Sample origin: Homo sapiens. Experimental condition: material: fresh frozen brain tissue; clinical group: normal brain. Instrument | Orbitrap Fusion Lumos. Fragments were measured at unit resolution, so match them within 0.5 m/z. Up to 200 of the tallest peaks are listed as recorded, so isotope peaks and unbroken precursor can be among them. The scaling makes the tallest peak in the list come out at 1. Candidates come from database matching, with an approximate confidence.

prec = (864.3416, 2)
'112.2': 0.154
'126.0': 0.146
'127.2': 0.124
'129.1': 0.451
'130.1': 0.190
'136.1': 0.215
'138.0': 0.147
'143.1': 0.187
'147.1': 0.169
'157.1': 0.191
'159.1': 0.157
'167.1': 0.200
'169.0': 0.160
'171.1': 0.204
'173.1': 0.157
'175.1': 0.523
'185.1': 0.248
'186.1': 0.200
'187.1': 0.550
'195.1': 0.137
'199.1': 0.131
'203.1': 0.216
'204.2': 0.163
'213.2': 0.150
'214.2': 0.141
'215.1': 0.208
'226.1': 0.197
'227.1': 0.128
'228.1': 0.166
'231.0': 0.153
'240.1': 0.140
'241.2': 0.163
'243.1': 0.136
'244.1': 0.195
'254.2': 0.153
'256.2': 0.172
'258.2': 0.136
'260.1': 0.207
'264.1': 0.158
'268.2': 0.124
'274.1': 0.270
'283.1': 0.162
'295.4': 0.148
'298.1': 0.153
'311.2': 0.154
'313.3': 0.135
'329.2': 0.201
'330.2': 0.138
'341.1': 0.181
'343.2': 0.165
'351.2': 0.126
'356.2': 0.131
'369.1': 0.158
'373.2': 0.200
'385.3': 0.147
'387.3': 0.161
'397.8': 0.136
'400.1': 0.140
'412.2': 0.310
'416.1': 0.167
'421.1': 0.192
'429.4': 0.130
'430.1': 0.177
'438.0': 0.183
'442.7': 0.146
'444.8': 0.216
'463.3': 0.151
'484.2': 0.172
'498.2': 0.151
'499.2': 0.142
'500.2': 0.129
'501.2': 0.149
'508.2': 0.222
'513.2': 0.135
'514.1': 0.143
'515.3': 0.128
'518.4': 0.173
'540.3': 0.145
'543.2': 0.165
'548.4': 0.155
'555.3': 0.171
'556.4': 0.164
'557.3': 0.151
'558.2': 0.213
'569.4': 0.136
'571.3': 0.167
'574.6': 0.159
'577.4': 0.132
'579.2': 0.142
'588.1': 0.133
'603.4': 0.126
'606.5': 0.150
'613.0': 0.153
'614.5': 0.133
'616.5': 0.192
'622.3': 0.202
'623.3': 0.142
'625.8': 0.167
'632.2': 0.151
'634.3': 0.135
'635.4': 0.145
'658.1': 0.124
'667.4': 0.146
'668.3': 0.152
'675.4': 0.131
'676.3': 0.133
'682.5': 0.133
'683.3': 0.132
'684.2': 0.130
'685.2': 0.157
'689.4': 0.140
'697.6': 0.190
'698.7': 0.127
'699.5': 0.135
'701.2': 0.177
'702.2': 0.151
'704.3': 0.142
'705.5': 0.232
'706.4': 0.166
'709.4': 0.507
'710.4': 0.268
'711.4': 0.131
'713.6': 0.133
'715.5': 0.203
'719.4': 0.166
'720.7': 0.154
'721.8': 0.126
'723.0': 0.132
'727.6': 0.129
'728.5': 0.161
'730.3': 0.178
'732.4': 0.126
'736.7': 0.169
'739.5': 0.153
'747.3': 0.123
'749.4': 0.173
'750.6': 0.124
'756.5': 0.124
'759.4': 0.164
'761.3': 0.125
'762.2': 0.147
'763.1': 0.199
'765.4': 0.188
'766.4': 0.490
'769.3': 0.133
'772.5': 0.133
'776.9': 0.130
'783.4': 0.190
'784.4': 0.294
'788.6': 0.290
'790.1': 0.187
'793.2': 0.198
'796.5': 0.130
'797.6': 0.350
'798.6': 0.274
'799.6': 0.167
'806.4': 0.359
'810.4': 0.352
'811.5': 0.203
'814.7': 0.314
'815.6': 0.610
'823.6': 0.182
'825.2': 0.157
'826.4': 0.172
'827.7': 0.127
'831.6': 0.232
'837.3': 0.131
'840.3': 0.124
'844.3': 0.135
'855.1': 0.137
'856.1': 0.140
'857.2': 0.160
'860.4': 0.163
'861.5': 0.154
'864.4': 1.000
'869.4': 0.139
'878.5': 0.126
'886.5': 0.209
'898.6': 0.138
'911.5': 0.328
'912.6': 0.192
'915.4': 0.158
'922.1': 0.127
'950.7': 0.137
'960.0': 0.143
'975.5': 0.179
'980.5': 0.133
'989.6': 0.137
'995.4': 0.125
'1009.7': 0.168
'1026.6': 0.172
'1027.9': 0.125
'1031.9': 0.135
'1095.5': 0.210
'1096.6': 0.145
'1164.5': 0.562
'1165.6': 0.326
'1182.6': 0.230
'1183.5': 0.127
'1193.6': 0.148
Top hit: SDGSTSS(ph)DTTSNSFVR
Conf.: moderate
Alternatives: SDGSTS(ph)SDTTSNSFVR - very low; SDGS(ph)TSSDTTSNSFVR - very low; SDGST(ph)SSDTTSNSFVR - very low
These differ only in where the modification sits.
Fragment matches, assuming the first:
precursor-H3PO4^2: 815.6
y1 or a2: 175.1
y6: 709.4
y7: 810.4
y8: 911.5
y2: 274.1
y6 iso1: 710.4
y4: 508.2
b2: 203.1
y10-H3PO4: 1095.5
b3: 260.1
y7 iso1: 811.5
y5: 622.3
y3: 421.1
y8 iso1: 912.6
y1-H2O: 157.1
b5-H2O: 430.1
b7: 702.2
y10-H3PO4 iso1: 1096.6